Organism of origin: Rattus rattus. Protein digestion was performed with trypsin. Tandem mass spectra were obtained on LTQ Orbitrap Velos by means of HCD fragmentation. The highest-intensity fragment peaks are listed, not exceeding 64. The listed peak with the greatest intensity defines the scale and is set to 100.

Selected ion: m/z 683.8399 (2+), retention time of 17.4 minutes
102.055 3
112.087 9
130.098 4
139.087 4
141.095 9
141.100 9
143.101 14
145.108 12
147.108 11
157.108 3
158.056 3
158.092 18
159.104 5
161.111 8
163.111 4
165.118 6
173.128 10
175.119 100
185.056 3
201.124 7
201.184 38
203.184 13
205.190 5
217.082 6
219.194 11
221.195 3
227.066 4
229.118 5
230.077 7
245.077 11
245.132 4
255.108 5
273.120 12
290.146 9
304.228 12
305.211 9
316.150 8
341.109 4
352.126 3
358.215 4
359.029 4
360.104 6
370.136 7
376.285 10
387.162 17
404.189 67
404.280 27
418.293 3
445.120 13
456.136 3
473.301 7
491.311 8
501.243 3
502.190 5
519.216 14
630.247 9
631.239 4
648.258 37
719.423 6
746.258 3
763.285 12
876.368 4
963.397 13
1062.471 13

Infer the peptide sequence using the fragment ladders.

The 2+ precursor ion, m/z 683.8399, has neutral mass 1365.665 Da.

The y series goes from the C-terminus, and its starting value is water plus a proton (19.018):
y1 175.119: +156.101 = R
y2 290.146: +115.027 = D
y3 404.189: +114.043 = N
y4 519.216: +115.027 = D
y5 648.258: +129.042 = E
y6 763.285: +115.027 = D
y7 876.368: +113.083 = L/I
y8 963.397: +87.029 = S
Last y ion to MH+: 403.28 = V with the terminal +304.21

Beginning at a proton (1.007), read the b ions from the N-terminus:
b1 404.280: +403.273 = V with the terminal +304.21
b2 491.311: +87.031 = S
b4 719.423: +228.112 = possibly D + L/I, or E + V, or M + P

The spectrum matches (+304.21)-VSLDEDNDR, whose calculated mass is 1365.668 Da. The masses do not tell L from I, so that choice is not read from the ladders.

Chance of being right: 99%
Identified fragments: 175.119 y1, 290.146 y2, 404.189 y3, 519.216 y4, 648.258 y5, 763.285 y6, 876.368 y7, 963.397 y8, 404.280 b1, 491.311 b2, 719.423 b4, 157.108 y1-H2O, 158.092 y1-NH3, 273.120 y2-NH3, 387.162 y3-NH3, 502.190 y4-NH3, 630.247 y5-H2O, 746.258 y6-NH3, 473.301 b2-H2O, 376.285 a1, 173.128 int. SL-CO, 201.124 int. SL, 217.082 int. DE-CO, 227.066 int. DE-H2O, 229.118 int. LD, 230.077 int. DN, 245.077 int. DE, 316.150 int. SLD, 360.104 int. DED, 102.055 immonium E, 112.087 immonium R-NH3, 305.211 tag ion